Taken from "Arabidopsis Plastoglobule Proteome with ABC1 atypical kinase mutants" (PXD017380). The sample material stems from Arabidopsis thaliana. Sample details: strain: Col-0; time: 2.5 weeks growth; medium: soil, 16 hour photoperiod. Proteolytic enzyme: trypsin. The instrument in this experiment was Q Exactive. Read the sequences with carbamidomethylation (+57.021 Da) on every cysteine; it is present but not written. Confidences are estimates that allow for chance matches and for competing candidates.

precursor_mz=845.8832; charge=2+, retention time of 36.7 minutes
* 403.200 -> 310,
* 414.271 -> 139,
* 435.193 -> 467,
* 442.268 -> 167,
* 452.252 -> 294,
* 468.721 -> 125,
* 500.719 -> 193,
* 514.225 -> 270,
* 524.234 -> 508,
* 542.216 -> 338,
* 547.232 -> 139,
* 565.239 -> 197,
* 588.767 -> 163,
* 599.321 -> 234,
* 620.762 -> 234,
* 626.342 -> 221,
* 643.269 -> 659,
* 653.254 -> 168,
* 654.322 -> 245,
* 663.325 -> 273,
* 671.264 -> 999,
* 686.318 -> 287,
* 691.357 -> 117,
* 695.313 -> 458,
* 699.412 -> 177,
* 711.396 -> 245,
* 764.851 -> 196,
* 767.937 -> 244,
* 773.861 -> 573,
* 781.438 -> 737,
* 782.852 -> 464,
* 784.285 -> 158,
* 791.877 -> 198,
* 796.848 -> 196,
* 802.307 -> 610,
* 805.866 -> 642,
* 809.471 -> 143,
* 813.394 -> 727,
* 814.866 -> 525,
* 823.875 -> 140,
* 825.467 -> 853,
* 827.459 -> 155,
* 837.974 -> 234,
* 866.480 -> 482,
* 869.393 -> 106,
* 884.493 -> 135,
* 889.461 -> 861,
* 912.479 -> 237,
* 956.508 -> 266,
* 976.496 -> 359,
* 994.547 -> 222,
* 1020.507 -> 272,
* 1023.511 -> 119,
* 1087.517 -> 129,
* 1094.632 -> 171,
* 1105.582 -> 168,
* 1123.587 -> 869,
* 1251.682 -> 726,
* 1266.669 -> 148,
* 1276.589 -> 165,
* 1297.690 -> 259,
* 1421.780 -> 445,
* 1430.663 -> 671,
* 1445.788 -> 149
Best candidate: EQIFEMPTGGAAIM[Oxidation]R with an aluminium ion in place of three protons (+23.958 Da) (unlocalised) (40%)
Neutral mass: 1689.752 Da
Fragment assignments:
514.225 a4
542.216 b4
643.269 a5
653.254 b5-H2O
671.264 b5
691.357 y7
802.307 b6
825.467 y9-CH4SO
889.461 y9
956.508 y10-CH4SO
1020.507 y10